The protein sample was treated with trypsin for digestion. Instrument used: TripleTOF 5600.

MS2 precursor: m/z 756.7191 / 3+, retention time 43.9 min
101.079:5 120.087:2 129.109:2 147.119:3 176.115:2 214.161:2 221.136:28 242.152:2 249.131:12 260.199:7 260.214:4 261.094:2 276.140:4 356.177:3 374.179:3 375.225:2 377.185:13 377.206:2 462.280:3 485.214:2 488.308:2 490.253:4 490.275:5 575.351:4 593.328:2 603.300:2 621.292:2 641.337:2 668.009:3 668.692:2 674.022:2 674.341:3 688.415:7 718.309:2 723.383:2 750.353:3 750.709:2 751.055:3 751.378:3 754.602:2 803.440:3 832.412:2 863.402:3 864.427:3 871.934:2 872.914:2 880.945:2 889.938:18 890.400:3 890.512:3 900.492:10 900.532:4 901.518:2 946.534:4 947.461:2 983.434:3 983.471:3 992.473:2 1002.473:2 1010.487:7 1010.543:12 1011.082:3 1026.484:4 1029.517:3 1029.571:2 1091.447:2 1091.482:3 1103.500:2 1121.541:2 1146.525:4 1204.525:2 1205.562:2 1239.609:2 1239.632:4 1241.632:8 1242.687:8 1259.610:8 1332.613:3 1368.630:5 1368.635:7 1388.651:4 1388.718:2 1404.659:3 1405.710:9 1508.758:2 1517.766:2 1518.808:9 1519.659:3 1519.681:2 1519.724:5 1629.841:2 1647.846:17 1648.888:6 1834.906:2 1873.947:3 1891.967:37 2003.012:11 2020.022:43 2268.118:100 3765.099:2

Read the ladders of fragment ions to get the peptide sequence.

Precursor m/z = 756.7191, charge = 3+, neutral mass = 2267.135 Da.

Stepping through the y ions from the C-terminus, beginning from water plus a proton (19.018):
y2 260.199: +241.181 = possibly K + L/I (order not shown)
y3 375.225: +115.026 = D
y4 488.308: +113.083 = L/I
y5 575.351: +87.043 = S
y6 688.415: +113.064 = L/I
y7 803.440: +115.025 = D
y8 900.492: +97.052 = P
y ion 1405.710: +505.218 = an open gap
y ion 1518.808: +113.098 = L/I
y ion 1647.846: +129.038 = E
y ion 1891.967: +244.121 = possibly F + P, or L/I + M (order not shown)
y ion 2020.022: +128.055 = Q
Gap between the last y ion and the whole peptide (MH+): 248.12 = possibly F + T (order not shown)

b series (read from the N-terminus; start 1.007, a proton):
b ion 377.185: +376.178 = an open gap
b ion 490.275: +113.090 = L/I
b ion 750.353: +260.078 = possibly E + M (order not shown)
b ion 1026.484: +276.131 = possibly E + F, or L/I + Y (order not shown)
b ion 1239.609: +213.125 = possibly G + R, or N + V (order not shown)
b ion 1368.635: +129.026 = E

Across the two ladders, b 490.275 to the complement of y 1647.846: 131.03 = M
Across the two ladders, b 1026.484 to the complement of y 1405.710: 163.04 = Y

Result: {248.12}QLMELY{213.125}EPDLSLD{241.181}, incomplete where a mass is shown. I and L are not distinguished.

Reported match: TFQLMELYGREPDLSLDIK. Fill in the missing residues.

The gap of 248.12 is TF, calculated 248.116.
The gap of 213.125 is GR, calculated 213.123.
The gap of 241.181 is IK, calculated 241.179.
The peptide's calculated mass is 2267.151 Da.

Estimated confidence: confident, 99%
Annotated peaks: 260.199 -> y2; 375.225 -> y3; 377.185 -> b3; 488.308 -> y4; 490.275 -> b4; 575.351 -> y5; 593.328 -> y10++; 603.300 -> b5-H2O; 621.292 -> b5; 688.415 -> y6; 750.353 -> b6; 750.709 -> parent-H2O+++; 751.055 -> parent-NH3+++; 751.378 -> y13-NH3++; 803.440 -> y7; 880.945 -> y15-H2O++; 889.938 -> y15++; 900.492 -> y8; 947.461 -> b16++; 1010.543 -> y17++; 1026.484 -> b8; 1239.609 -> b10; 1242.687 -> y11; 1368.635 -> b11; 1388.718 -> y12-NH3; 1405.710 -> y12; 1518.808 -> y13; 1629.841 -> y14-H2O; 1647.846 -> y14; 1873.947 -> y16-H2O; 1891.967 -> y16; 2003.012 -> y17-NH3; 2020.022 -> y17